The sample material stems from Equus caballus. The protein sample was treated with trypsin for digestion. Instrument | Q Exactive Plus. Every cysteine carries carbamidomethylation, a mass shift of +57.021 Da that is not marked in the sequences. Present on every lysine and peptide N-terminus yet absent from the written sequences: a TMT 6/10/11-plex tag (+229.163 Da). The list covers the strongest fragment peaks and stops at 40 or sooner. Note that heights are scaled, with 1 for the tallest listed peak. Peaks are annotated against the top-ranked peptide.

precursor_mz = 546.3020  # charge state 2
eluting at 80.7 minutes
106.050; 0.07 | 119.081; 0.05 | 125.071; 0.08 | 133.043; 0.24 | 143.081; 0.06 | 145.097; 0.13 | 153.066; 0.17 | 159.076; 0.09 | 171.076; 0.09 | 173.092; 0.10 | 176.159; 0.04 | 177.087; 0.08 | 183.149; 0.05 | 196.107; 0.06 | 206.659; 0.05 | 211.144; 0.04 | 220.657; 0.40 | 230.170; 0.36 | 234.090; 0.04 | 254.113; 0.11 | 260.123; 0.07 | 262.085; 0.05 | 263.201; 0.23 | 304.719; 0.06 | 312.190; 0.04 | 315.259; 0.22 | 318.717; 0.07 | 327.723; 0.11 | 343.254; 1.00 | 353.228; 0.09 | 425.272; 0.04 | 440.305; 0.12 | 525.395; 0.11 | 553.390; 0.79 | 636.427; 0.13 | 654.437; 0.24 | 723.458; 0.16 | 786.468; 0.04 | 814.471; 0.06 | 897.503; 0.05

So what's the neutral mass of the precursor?
Evaluating 2 × (m/z − 1.00728) gives 1090.589 Da.

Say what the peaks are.
106.050: y1 +S, 177.087: y2 +A, 343.254: b1 +I, 440.305: b2 +P, 553.390: b3 +I, 654.437: b4 +T, 814.471: b5 +C, 159.076: y2-H2O, 260.123: y3-H2O, 636.427: b4-H2O, 897.503: b6-H2O, 315.259: a1, 525.395: a3, 786.468: a5, 145.097: internal TA-CO, 173.092: internal TA, 183.149: internal PI-CO, 211.144: internal PI, 234.090: internal TC-CO, 262.085: internal TC, 312.190: internal PIT, 133.043: imm(C(cam)), 230.170: intact tag

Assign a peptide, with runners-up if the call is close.
#1 IPITCTAS: 99%

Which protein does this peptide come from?
BPI fold containing family A member 2 (BPIFA2, F7DU87), residues 127 to 134 (other genes whose proteins hold it: 1).

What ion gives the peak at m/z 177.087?
The signal at m/z 177.087 corresponds to y2, namely the last 2 residues (AS), charge 1+.

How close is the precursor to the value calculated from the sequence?
The expected m/z is 546.3020, making the error -0.1 ppm.